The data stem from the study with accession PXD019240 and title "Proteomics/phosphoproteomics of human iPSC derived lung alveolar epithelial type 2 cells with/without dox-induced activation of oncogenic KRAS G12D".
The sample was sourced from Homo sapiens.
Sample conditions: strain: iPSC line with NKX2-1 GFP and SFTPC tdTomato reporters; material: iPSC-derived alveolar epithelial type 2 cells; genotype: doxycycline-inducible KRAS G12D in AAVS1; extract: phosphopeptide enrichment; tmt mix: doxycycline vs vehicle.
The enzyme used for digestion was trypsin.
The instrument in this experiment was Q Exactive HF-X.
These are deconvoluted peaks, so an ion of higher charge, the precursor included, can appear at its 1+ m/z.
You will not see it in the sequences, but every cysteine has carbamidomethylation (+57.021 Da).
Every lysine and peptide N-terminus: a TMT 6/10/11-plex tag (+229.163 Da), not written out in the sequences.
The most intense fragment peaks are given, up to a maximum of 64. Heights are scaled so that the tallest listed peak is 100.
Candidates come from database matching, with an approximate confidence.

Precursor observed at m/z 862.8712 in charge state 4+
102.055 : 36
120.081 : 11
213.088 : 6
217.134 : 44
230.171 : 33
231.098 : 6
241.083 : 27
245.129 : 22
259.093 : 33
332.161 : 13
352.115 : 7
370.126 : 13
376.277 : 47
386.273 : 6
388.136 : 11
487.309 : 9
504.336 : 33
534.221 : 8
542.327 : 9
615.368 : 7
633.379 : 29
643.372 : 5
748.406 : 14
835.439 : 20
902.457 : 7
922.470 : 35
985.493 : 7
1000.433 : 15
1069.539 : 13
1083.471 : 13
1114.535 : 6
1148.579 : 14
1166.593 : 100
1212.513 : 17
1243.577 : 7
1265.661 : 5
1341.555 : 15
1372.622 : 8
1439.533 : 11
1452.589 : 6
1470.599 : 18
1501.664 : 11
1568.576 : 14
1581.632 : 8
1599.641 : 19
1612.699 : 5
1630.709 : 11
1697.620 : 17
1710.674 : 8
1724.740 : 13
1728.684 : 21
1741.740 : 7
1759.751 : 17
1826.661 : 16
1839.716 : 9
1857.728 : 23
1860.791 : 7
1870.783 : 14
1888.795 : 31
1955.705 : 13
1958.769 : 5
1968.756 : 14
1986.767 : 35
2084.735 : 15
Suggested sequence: RSS[Phospho]TSGDT[Phospho]EEEEEEEVVPFSSDEQK
Assignment confidence: very low, 30%
Competing matches: RS[Phospho]STSGDT[Phospho]EEEEEEEVVPFSSDEQK, very low, 25%; RSSTS[Phospho]GDT[Phospho]EEEEEEEVVPFSSDEQK, very low, 25%; RSST[Phospho]SGDT[Phospho]EEEEEEEVVPFSSDEQK, very low, 15%
These differ only in where the modification sits.
Organism: Homo sapiens
Peak assignments for the leading candidate: 376.28 [y1], 504.34 [y2], 633.38 [y3], 748.41 [y4], 835.44 [y5], 922.47 [y6], 1069.54 [y7], 1166.59 [y8], 1265.66 [y9], 386.27 [b1], 1000.43 [b7], 1439.53 [b10], 1568.58 [b11], 1697.62 [b12], 1826.66 [b13], 1955.71 [b14], 2084.74 [b15], 487.31 [y2-NH3], 615.37 [y3-H2O], 1148.58 [y8-H2O], 542.33 [b3-H3PO4], 643.37 [b4-H3PO4], 902.46 [b7-H3PO4], 1083.47 [b8-H3PO4], 1212.51 [b9-H3PO4], 1341.56 [b10-H3PO4], 1470.60 [b11-H3PO4], 1599.64 [b12-H3PO4], 1728.68 [b13-H3PO4], 1857.73 [b14-H3PO4], 1986.77 [b15-H3PO4], 1724.74 [precursor^2], 217.13 [int. PF-CO], 231.10 [int. EE-CO], 241.08 [int. EE-H2O], 245.13 [int. PF], 259.09 [int. EE], 332.16 [int. PFS], 370.13 [int. EEE-H2O], 388.14 [int. EEE], 534.22 [int. PFSSD], 102.06 [immonium E], 120.08 [immonium F], 230.17 [whole tag]